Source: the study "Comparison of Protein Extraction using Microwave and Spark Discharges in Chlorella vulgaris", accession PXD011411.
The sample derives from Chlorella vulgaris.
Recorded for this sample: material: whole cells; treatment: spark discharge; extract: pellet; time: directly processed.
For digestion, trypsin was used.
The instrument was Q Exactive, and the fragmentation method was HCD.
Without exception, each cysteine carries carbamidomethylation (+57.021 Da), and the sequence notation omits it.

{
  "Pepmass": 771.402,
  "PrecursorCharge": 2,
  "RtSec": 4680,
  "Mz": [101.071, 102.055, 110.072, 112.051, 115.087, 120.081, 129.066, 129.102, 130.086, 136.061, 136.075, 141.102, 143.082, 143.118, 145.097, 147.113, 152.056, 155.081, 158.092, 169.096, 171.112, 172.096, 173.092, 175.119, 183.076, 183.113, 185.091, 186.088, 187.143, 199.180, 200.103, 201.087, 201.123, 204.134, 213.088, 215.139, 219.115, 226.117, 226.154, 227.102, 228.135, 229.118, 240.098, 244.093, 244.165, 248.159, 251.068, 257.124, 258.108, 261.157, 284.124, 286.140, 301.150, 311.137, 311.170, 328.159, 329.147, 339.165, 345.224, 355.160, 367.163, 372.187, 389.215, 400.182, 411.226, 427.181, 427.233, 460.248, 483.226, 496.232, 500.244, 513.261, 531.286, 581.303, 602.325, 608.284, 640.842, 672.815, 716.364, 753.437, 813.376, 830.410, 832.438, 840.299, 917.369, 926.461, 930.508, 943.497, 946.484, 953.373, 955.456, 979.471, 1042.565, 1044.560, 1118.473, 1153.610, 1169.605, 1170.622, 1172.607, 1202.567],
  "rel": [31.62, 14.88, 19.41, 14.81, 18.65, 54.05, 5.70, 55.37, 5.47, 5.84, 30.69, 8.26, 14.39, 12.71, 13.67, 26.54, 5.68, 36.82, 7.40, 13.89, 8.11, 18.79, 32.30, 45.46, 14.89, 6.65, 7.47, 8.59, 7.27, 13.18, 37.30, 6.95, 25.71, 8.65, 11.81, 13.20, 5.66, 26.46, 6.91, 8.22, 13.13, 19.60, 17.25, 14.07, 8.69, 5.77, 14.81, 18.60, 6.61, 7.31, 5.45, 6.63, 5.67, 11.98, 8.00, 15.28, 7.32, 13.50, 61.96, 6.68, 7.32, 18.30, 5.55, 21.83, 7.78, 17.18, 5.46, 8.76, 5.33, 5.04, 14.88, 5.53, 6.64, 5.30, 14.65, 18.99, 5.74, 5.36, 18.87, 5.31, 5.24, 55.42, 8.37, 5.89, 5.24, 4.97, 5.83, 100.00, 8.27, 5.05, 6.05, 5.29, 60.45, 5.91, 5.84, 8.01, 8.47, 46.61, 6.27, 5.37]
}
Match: ATAQQVLNNAADGLR (confidence 0.99)
Mods: none
Molecular formula: C63H108N22O23
Protein's organism: Chlorella vulgaris
Measured neutral mass: 1540.789 Da
Marked peaks: 101.071 is Q immonium, 145.097 is a2, 155.081 is b2-H2O, 158.092 is y1-NH3, 173.092 is b2, 175.119 is y1, 226.117 is b3-H2O, 244.093 is internal ADG, 257.124 is internal NAA, 258.108 is internal AAD, 286.140 is internal DGL, 301.150 is internal TAQ, 328.159 is internal AQQ, 345.224 is y3, 355.160 is b4-NH3, 372.187 is b4, 460.248 is y4, 500.244 is b5, 531.286 is y5, 581.303 is b6-H2O, 602.325 is y6, 640.842 is y12-H2O++, 716.364 is y7, 813.376 is y8-NH3, 830.410 is y8, 926.461 is y9-NH3, 943.497 is y9, 1042.565 is y10, 1170.622 is y11